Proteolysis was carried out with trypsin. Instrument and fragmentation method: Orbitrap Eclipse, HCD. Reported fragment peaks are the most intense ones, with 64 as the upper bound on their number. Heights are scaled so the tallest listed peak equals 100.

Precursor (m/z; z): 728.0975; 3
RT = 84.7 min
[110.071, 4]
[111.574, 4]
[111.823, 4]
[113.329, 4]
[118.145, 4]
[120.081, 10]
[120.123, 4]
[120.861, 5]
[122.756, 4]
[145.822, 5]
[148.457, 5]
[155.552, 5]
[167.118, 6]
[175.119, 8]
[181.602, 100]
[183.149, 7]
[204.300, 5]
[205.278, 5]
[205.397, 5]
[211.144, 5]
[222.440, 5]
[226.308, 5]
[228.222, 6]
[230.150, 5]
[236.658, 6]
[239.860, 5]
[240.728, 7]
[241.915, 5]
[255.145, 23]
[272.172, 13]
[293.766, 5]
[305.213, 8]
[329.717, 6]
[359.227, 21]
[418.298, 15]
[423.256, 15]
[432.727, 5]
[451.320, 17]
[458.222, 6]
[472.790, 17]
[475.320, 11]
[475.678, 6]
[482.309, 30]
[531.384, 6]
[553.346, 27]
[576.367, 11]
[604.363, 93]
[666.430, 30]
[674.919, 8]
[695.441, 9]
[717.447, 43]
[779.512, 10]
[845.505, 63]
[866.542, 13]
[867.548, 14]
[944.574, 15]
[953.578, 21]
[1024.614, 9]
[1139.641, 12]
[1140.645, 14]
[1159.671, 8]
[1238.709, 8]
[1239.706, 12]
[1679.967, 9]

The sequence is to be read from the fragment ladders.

In neutral form, the 3+ precursor at m/z 728.0975 has a mass of 2181.271 Da.

y series, C-terminal end first, starting from the mass of water plus a proton (19.018):
y1 175.119: +156.101 = R
y2 272.172: +97.053 = P
y4 482.309: +210.137 = a gap (could be L/I + P, in either order)
y5 553.346: +71.037 = A
y6 666.430: +113.084 = L/I
y7 779.512: +113.082 = L/I
y8 866.542: +87.030 = S
y9 953.578: +87.036 = S
y10 1024.614: +71.036 = A
y11 1139.641: +115.027 = D
y12 1238.709: +99.068 = V
From the last y ion to the whole peptide (MH+): 943.57 = a gap, left open

b series, N-terminal residue first, counted from a proton (1.007):
b1 418.298: +417.291 = L/I with the terminal +304.21
b2 475.320: +57.022 = G
b3 604.363: +129.043 = E
b4 717.447: +113.084 = L/I
b5 845.505: +128.058 = Q
b6 944.574: +99.069 = V

Combined: [+304.2071]-LGELQVVDASSLLA<210.137>PR. These steps give only the mass of each gap. Mass does not tell L from I, so L stands for either.

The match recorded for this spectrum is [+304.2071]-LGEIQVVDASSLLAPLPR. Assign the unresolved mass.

210.137 Da is PL, whose residues add up to 210.137.
Total: 2181.269 Da calculated, 2181.271 Da from the precursor.

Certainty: confident
Peak assignments:
m/z 175.119: y1
m/z 183.149: internal PL-CO
m/z 211.144: internal PL
m/z 255.145: y2-NH3
m/z 272.172: y2
m/z 305.213: cleaved tag
m/z 418.298: b1
m/z 475.320: b2
m/z 482.309: y4
m/z 553.346: y5
m/z 576.367: a3
m/z 604.363: b3
m/z 666.430: y6
m/z 717.447: b4
m/z 779.512: y7
m/z 845.505: b5
m/z 866.542: y8
m/z 867.548: y8 iso1
m/z 944.574: b6
m/z 953.578: y9
m/z 1024.614: y10
m/z 1139.641: y11
m/z 1140.645: y11 iso1
m/z 1238.709: y12
m/z 1239.706: y12 iso1